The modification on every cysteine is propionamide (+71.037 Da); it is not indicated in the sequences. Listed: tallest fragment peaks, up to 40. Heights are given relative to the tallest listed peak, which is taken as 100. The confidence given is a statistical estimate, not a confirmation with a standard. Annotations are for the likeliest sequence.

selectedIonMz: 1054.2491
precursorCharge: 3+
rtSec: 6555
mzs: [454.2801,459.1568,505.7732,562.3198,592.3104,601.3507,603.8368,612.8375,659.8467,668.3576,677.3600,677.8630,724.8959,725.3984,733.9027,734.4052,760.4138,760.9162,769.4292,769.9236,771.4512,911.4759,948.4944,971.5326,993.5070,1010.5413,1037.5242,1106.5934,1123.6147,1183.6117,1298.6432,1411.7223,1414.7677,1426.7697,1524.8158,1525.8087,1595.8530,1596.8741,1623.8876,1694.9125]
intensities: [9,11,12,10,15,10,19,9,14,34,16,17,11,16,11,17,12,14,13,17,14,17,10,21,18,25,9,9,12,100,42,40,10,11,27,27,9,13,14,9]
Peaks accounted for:
454.2801 y4
601.3507 y5
771.4512 y7
971.5326 y9
1183.6117 y11
592.3104 y11++
1298.6432 y12
1411.7223 y13
1524.8158 y14
1623.8876 y15
1694.9125 y16
911.4759 b8
1010.5413 b9
505.7732 b9++
1123.6147 b10
562.3198 b10++
612.8375 b11++
677.3600 b12++
733.9027 b13++
769.4292 b14++
993.5070 b9-NH3
1106.5934 b10-NH3
603.8368 b11-H2O++
668.3576 b12-H2O++
724.8959 b13-H2O++
725.3984 b13-NH3++
760.4138 b14-H2O++
760.9162 b14-NH3++
677.8630 b12++ iso1
734.4052 b13++ iso1
1525.8087 y14 iso1
Putative peptide: QQHYLAGLVLTELAVILDPDAEGLFGLHK
Estimated confidence: 99%
Runners-up: none
Modified residues: none
Elemental formula: C146H230N36O42
Monoisotopic mass: 3159.6968 Da
Precursor error: +9.1 ppm
Matched intensity: 85%
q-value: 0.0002
From protein: Dedicator of cytokinesis protein 7 (DOCK7, Q96N67)
Organism: Homo sapiens
Measured neutral mass: 3159.725 Da

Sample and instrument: The sample is from Homo sapiens. Conditions of this sample: material: anti-Flag immunoprecipitate from whole-cell lysate; extract: Flag affinity pull-down, SDS-PAGE gel bands. Digestion protease: trypsin. The fragmentation method was HCD, and the measurements were made on Q Exactive HF.